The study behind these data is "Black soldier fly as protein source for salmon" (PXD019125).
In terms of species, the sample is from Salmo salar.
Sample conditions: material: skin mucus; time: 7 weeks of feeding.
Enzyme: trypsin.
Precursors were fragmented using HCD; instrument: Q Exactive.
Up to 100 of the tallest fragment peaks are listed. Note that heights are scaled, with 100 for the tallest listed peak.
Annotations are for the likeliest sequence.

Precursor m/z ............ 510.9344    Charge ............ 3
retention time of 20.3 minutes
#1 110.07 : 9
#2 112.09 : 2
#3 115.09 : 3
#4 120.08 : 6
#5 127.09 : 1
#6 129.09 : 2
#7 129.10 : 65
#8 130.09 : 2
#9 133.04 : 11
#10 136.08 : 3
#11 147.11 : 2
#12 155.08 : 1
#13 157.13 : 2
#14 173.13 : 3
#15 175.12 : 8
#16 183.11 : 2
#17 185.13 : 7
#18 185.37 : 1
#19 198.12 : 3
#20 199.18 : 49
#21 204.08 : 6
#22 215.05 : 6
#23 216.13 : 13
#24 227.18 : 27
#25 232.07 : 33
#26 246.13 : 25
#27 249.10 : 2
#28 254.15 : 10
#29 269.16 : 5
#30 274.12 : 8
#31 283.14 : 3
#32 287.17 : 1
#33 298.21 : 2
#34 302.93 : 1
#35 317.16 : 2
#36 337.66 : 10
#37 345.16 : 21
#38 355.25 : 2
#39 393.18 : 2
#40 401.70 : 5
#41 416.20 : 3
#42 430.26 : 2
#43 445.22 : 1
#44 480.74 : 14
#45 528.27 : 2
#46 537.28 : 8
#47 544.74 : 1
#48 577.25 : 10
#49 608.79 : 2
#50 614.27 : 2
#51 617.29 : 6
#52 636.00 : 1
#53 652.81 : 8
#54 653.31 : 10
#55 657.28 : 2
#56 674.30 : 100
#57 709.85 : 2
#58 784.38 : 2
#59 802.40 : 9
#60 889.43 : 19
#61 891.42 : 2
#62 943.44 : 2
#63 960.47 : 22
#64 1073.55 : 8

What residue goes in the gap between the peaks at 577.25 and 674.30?
The gap is 97.05, which matches proline (P), residue mass 97.05.

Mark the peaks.
175.12 [y1], 577.25 [y5], 674.30 [y6], 337.66 [y6(2+)], 802.40 [y7], 401.70 [y7(2+)], 889.43 [y8], 445.22 [y8(2+)], 960.47 [y9], 480.74 [y9(2+)], 1073.55 [y10], 537.28 [y10(2+)], 617.29 [y11(2+)], 652.81 [y12(2+)], 227.18 [b2], 298.21 [b3], 657.28 [y6-NH3], 943.44 [y9-NH3], 528.27 [y10-H2O(2+)], 608.79 [y11-NH3(2+)], 199.18 [a2], 127.09 [PG-CO internal], 155.08 [PG internal], 157.13 [LA-CO internal], 185.13 [LA internal], 198.12 [SK-H2O internal], 204.08 [AC(cam)-CO internal], 216.13 [SK internal], 232.07 [AC(cam) internal], 246.13 [C(cam)I-CO internal], 269.16 [ASK-H2O internal], 274.12 [C(cam)I internal], 283.14 [PGQ internal], 287.17 [ASK internal], 345.16 [LAC(cam) internal], 416.20 [AC(cam)IA internal], 112.09 [imm R-NH3], 133.04 [imm C(cam)], 653.31 [y12(2+) isotope]

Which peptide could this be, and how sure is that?
LLAC(cam)IASKPGQC(cam)GR (0.99)

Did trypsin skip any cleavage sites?
None present.